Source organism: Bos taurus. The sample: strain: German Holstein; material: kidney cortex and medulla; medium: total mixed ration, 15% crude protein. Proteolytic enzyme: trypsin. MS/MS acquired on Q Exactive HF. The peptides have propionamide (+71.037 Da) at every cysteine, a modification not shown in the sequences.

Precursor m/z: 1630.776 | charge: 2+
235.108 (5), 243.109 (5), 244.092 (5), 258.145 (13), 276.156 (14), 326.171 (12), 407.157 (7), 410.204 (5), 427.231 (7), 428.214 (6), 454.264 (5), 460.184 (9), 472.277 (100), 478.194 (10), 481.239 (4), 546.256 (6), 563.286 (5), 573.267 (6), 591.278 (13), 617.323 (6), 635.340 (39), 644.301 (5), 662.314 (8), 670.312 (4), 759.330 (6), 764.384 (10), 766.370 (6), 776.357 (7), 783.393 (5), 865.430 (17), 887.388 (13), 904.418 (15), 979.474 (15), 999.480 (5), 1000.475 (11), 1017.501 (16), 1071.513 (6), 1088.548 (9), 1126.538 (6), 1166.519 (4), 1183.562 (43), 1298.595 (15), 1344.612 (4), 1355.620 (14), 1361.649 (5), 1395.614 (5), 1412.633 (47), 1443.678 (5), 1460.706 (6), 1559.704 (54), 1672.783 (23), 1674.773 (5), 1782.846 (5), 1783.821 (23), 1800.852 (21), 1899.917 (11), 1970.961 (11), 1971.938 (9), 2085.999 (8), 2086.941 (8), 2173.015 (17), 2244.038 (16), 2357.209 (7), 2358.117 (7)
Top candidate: AYAGDIANQLASDAVQIFGGN(deam)GFNTEYPVEK
P(correct): 99%
Theoretical neutral mass: 3259.5310 Da
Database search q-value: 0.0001
Species: Bos taurus
Precursor neutral mass: 3259.537 Da
Explained peaks: 276.156 is y2; 472.277 is y4; 635.340 is y5; 764.384 is y6; 865.430 is y7; 979.474 is y8; 1126.538 is y9; 1183.562 is y10; 1298.595 is y11; 1355.620 is y12; 1412.633 is y13; 1559.704 is y14; 1672.783 is y15; 1800.852 is y16; 1899.917 is y17; 1970.961 is y18; 2085.999 is y19; 2173.015 is y20; 2244.038 is y21; 235.108 is b2; 478.194 is b5; 591.278 is b6; 662.314 is b7; 776.357 is b8; 904.418 is b9; 1017.501 is b10; 1088.548 is b11; 1361.649 is b14; 1460.706 is b15; 258.145 is y2-H2O; 454.264 is y4-H2O; 617.323 is y5-H2O; 1395.614 is y13-NH3; 1782.846 is y16-H2O; 1783.821 is y16-NH3; 460.184 is b5-H2O; 573.267 is b6-H2O; 644.301 is b7-H2O; 759.330 is b8-NH3; 887.388 is b9-NH3; 999.480 is b10-H2O; 1000.475 is b10-NH3; 1071.513 is b11-NH3; 1344.612 is b14-NH3; 1443.678 is b15-NH3; 563.286 is a6; 243.109 is int(NQ); 244.092 is int(AGD); 326.171 is int(PVE); 407.157 is int(YAGD); 427.231 is int(IANQ)